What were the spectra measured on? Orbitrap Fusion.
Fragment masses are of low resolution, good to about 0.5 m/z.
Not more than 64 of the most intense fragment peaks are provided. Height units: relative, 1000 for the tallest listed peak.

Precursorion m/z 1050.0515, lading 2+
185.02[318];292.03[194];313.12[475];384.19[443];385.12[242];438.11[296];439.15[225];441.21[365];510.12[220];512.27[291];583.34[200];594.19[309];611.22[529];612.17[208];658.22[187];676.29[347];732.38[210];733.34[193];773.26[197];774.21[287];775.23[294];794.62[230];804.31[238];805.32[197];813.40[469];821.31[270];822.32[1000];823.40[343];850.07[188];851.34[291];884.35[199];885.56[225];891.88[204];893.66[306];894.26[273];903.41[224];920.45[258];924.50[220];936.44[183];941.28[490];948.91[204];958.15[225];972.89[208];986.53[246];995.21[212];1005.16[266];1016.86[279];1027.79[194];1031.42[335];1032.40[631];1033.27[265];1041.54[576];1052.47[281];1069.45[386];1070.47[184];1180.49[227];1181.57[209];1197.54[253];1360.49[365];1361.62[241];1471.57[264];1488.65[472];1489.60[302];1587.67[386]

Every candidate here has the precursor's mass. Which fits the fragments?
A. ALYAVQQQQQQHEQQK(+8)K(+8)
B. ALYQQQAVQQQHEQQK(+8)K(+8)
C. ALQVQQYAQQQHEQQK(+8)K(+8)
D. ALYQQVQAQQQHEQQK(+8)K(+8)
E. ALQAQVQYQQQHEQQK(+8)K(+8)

E: ALQAQVQYQQQHEQQK(+8)K(+8). The matched b and y ions number 9 for A, 9 for B, 10 for C, 8 for D and 17 for E.

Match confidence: near certain
Peak assignments: y5+ (676.29), y6+ +H (813.40), y7+ +Q (941.28), y8+ +Q (1069.45), y9+ +Q (1197.54), y10+ +Y (1360.49), y11+ +Q (1488.65), y12+ +V (1587.67), y12++ (794.62), y15++ +QAQ (958.15), b2+ +AL (185.02), b3+ +Q (313.12), b4+ +A (384.19), b5+ +Q (512.27), b6+ +V (611.22), b16++ (972.89), y5-H2O+ (658.22), y8-NH3+ (1052.47), y9-NH3+ (1180.49), y11-NH3+ (1471.57), y15-H2O++ (948.91), b6-NH3+ (594.19), b8-H2O+ (884.35), a6+ (583.34), b6+ iso1 (612.17), y8+ iso1 (1070.47), y9-NH3+ iso1 (1181.57), y10+ iso1 (1361.62), y11+ iso1 (1489.60)